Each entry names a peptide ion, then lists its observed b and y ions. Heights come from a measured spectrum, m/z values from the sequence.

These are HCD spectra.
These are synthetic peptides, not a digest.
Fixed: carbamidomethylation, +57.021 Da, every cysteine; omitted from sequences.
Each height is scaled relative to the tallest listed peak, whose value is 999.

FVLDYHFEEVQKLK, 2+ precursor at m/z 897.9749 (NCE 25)
247.144 : 270 = b2; 260.197 : 210 = y2; 388.292 : 80 = y3; 475.255 : 110 = b4; 516.350 : 70 = y4; 579.319 : 70 = y9^2; 638.318 : 70 = b5; 660.851 : 579 = y10^2; 718.364 : 330 = y11^2; 744.461 : 110 = y6
768.380 : 110 = b12^2; 774.906 : 999 = y12^2; 824.441 : 90 = y13^2; 824.922 : 839 = b13^2; 873.504 : 260 = y7; 922.446 : 210 = b7; 1020.572 : 480 = y8; 1051.488 : 190 = b8; 1157.631 : 360 = y9; 1180.531 : 190 = b9
1279.599 : 90 = b10; 1320.695 : 260 = y10; 1407.658 : 240 = b11; 1435.722 : 230 = y11

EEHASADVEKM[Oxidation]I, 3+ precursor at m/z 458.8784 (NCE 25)
132.102 : 120 = y1; 268.641 : 20 = y4^2; 277.614 : 30 = b5^2; 279.137 : 290 = y2; 313.132 : 30 = b6^2; 318.175 : 320 = y5^2; 370.646 : 190 = b7^2; 375.689 : 40 = y6^2; 396.151 : 120 = b3; 407.232 : 470 = y3
420.180 : 30 = b8^2; 467.188 : 130 = b4; 536.275 : 939 = y4; 548.749 : 30 = b10^2; 554.221 : 130 = b5; 558.771 : 10 = y10^2; 622.267 : 110 = b11^2; 625.258 : 120 = b6; 635.343 : 330 = y5; 740.285 : 999 = b7
750.370 : 110 = y6; 839.353 : 110 = b8; 968.396 : 70 = b9; 1096.491 : 130 = b10

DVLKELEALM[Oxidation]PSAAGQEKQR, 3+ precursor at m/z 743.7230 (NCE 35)
175.119 : 310 = y1; 215.103 : 400 = b2; 303.178 : 110 = y2; 328.187 : 100 = b3; 373.201 : 80 = y6^2; 408.720 : 110 = y7^2; 414.229 : 60 = b7^2; 431.272 : 150 = y3; 444.238 : 110 = y8^2; 449.748 : 90 = b8^2
456.282 : 40 = b4; 487.754 : 130 = y9^2; 506.290 : 40 = b9^2; 536.281 : 709 = y10^2; 560.315 : 90 = y4; 579.807 : 20 = b10^2; 585.324 : 150 = b5; 609.798 : 130 = y11^2; 688.374 : 70 = y5; 698.408 : 80 = b6
701.859 : 30 = y13^2; 745.395 : 390 = y6; 766.380 : 30 = y14^2; 816.432 : 370 = y7; 822.922 : 40 = y15^2; 827.451 : 140 = b7; 887.469 : 320 = y8; 898.488 : 370 = b8; 951.491 : 40 = y17^2; 974.501 : 180 = y9
1008.033 : 20 = y18^2; 1011.572 : 170 = b9; 1071.554 : 999 = y10; 1158.608 : 30 = b10; 1218.590 : 10 = y11

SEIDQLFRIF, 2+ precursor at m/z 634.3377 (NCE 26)
166.086 : 320 = y1; 217.082 : 999 = b2; 279.170 : 290 = y2; 330.166 : 220 = b3; 412.245 : 40 = y6^2; 435.271 : 460 = y3; 445.193 : 160 = b4; 495.256 : 450 = b8^2; 526.300 : 150 = y8^2; 551.798 : 110 = b9^2
573.251 : 120 = b5; 582.340 : 789 = y4; 686.336 : 160 = b6; 695.424 : 480 = y5; 823.482 : 380 = y6; 938.509 : 959 = y7; 989.505 : 519 = b8; 1051.594 : 579 = y8; 1102.589 : 210 = b9

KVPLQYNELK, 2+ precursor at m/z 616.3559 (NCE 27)
147.113 : 53 = y1; 228.171 : 242 = b2; 260.197 : 84 = y2; 502.774 : 999 = y8^2; 503.282 : 410 = y4; 552.308 : 95 = y9^2; 666.346 : 53 = y5; 794.404 : 84 = y6; 907.488 : 42 = y7; 972.515 : 42 = b8
1004.541 : 789 = y8; 1085.599 : 21 = b9; 1103.609 : 53 = y9

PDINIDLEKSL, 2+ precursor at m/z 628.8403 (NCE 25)
132.102 : 50 = y1; 213.087 : 999 = b2; 219.134 : 549 = y2; 326.171 : 400 = b3; 347.229 : 450 = y3; 440.214 : 549 = b4; 476.271 : 200 = y4; 553.298 : 549 = b5; 563.293 : 699 = b10^2; 589.356 : 300 = y5
668.325 : 350 = b6; 704.383 : 849 = y6; 781.409 : 250 = b7; 817.467 : 400 = y7; 910.452 : 500 = b8; 931.509 : 699 = y8; 1038.547 : 300 = b9; 1044.594 : 500 = y9; 1159.620 : 450 = y10

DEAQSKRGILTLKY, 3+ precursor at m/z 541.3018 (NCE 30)
182.081 : 919 = y1; 245.077 : 999 = b2; 310.176 : 390 = y2; 316.114 : 210 = b3; 408.204 : 70 = b7^2; 423.260 : 50 = y3; 436.715 : 20 = b8^2; 444.173 : 60 = b4; 482.303 : 60 = y8^2; 493.257 : 80 = b9^2
524.308 : 80 = y4; 531.205 : 40 = b5; 546.350 : 50 = y9^2; 549.799 : 110 = b10^2; 589.866 : 350 = y10^2; 600.323 : 260 = b11^2; 637.392 : 70 = y5; 653.896 : 330 = y11^2; 656.865 : 509 = b12^2; 689.414 : 929 = y12^2
720.912 : 619 = b13^2; 753.936 : 50 = y13^2; 807.497 : 20 = y7; 815.401 : 20 = b7; 985.506 : 30 = b9; 1098.590 : 50 = b10; 1199.638 : 30 = b11; 1312.722 : 50 = b12